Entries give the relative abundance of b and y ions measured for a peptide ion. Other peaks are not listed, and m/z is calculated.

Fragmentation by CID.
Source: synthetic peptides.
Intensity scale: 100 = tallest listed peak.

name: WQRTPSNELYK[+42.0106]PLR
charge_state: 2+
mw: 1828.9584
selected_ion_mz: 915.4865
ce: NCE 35
moz: [288.203, 315.145, 385.256, 471.246, 480.779, 500.236, 537.801, 555.361, 556.778, 572.294, 581.317, 629.843, 638.309, 669.347, 680.367, 718.425, 758.418, 771.889, 822.447, 828.431, 831.509, 870.422, 960.551, 999.464, 1074.594, 1112.548, 1161.626, 1258.679, 1275.612, 1359.727, 1445.717, 1542.770, 1655.854]
i: [1, 3, 10, 6, 4, 10, 9, 23, 8, 9, 7, 2, 12, 4, 3, 9, 14, 4, 15, 12, 31, 10, 8, 27, 4, 10, 19, 100, 12, 33, 58, 3, 15]
ann: ["y2", "b2", "y3", "b3", "y7^2+", "b8^2+", "y8^2+", "y4", "b9^2+", "b4", "y9^2+", "y10^2+", "b10^2+", "b5", "y11^2+", "y5", "y12^2+", "b12^2+", "y13^2+", "b13^2+", "y6", "b7", "y7", "b8", "y8", "b9", "y9", "y10", "b10", "y11", "b11", "b12", "b13"]

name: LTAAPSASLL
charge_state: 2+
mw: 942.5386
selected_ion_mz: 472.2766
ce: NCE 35
moz: [215.139, 245.186, 286.176, 332.218, 357.213, 403.255, 454.266, 490.287, 541.298, 587.340, 612.335, 658.377, 699.367, 729.414, 812.451, 830.462]
i: [19, 16, 7, 13, 54, 3, 32, 6, 3, 95, 23, 4, 28, 57, 100, 3]
ann: ["b2", "y2", "b3", "y3", "b4", "y4", "b5", "y5", "b6", "y6", "b7", "y7", "b8", "y8", "b9", "y9"]

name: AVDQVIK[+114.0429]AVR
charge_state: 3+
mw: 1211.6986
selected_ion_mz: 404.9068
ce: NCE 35
moz: [171.113, 173.116, 175.119, 274.187, 286.140, 294.185, 345.224, 350.727, 414.198, 434.748, 464.290, 470.267, 513.267, 521.804, 571.338, 587.362, 626.351, 700.446, 799.515, 868.489]
i: [15, 1, 5, 5, 2, 36, 15, 15, 2, 5, 6, 2, 12, 100, 9, 8, 8, 4, 2, 1]
ann: ["b2", "y3^2+", "y1", "y2", "b3", "y4^2+", "y3", "y5^2+", "b4", "b7^2+", "y7^2+", "b8^2+", "b5", "y8^2+", "y9^2+", "y4", "b6", "y5", "y6", "b7"]

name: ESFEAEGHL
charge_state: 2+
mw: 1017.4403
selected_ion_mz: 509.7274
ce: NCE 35
moz: [217.082, 269.161, 326.182, 328.156, 364.150, 401.690, 444.180, 445.206, 455.225, 493.193, 526.262, 564.230, 655.305, 693.273, 802.373]
i: [4, 5, 74, 15, 2, 23, 3, 2, 81, 6, 100, 2, 25, 2, 11]
ann: ["b2", "y2", "y3", "y6^2+", "b3", "y7^2+", "b8^2+", "y8^2+", "y4", "b4", "y5", "b5", "y6", "b6", "y7"]

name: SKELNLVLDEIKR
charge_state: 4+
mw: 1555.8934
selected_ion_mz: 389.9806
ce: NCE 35
moz: [175.119, 208.653, 216.134, 229.634, 258.489, 273.174, 286.656, 291.512, 303.214, 329.206, 330.687, 343.198, 345.177, 367.221, 404.915, 416.298, 436.764, 458.261, 490.628, 493.306, 506.787, 545.341, 550.327, 572.304, 660.367, 671.390, 685.388]
i: [6, 5, 6, 13, 4, 13, 15, 18, 5, 42, 20, 23, 3, 6, 1, 9, 100, 5, 4, 33, 6, 22, 3, 13, 10, 2, 15]
ann: ["y1", "y3^2+", "b2", "b4^2+", "y6^3+", "y4^2+", "b5^2+", "y7^3+", "y2", "y8^3+", "y5^2+", "b6^2+", "b3", "y9^3+", "y10^3+", "y3", "y7^2+", "b4", "y12^3+", "y8^2+", "b9^2+", "y4", "y9^2+", "b5", "y5", "y11^2+", "b6"]

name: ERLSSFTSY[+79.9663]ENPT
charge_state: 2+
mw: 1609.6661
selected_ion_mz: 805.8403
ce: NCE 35
moz: [286.151, 331.161, 399.235, 460.204, 486.267, 573.299, 576.242, 640.763, 697.785, 703.233, 720.367, 746.311, 790.266, 821.415, 891.313, 908.447, 1038.382, 1125.414, 1151.477, 1212.446, 1280.520, 1325.530, 1394.562]
i: [3, 9, 2, 2, 4, 6, 1, 5, 35, 6, 18, 21, 13, 15, 11, 11, 3, 3, 7, 2, 18, 2, 100]
ann: ["b2", "y3", "b3", "y4", "b4", "b5", "b9^2+", "b10^2+", "b11^2+", "y5", "b6", "b12^2+", "y6", "b7", "y7", "b8", "y8", "y9", "b9", "y10", "b10", "y11", "b11"]

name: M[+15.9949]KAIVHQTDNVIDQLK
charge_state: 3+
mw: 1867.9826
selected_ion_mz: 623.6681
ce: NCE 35
moz: [194.631, 260.197, 276.138, 347.175, 348.697, 358.221, 388.255, 412.726, 460.259, 463.250, 472.756, 503.282, 520.763, 523.280, 559.327, 577.785, 587.309, 616.366, 627.319, 655.839, 683.861, 696.386, 705.373, 715.435, 741.375, 761.915, 797.433, 805.404, 824.445, 829.478, 861.946, 944.505, 1045.552, 1173.611, 1310.670]
i: [1, 4, 13, 7, 15, 2, 16, 33, 8, 12, 2, 22, 18, 2, 17, 11, 23, 41, 4, 31, 16, 44, 23, 11, 34, 33, 100, 19, 1, 28, 19, 22, 41, 9, 1]
ann: ["y3^2+", "y2", "b2", "b3", "b6^2+", "y6^2+", "y3", "b7^2+", "b4", "b8^2+", "y8^2+", "y4", "b9^2+", "y9^2+", "b5", "b10^2+", "y10^2+", "y5", "b11^2+", "y11^2+", "b12^2+", "b6", "y12^2+", "y6", "b13^2+", "y13^2+", "y14^2+", "b14^2+", "b7", "y7", "b15^2+", "y8", "y9", "y10", "y11"]

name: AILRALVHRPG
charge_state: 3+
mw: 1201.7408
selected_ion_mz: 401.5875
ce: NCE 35
moz: [173.092, 185.128, 233.630, 283.164, 319.721, 329.193, 437.785, 453.275, 454.314, 466.252, 509.817, 515.835, 525.351, 565.320, 566.359, 638.435, 737.503]
i: [2, 4, 12, 4, 2, 5, 2, 3, 2, 24, 100, 2, 3, 7, 8, 10, 5]
ann: ["y2", "b2", "y4^2+", "y5^2+", "b6^2+", "y3", "b8^2+", "y8^2+", "b4", "y4", "y9^2+", "b9^2+", "b5", "y5", "y10^2+", "b6", "b7"]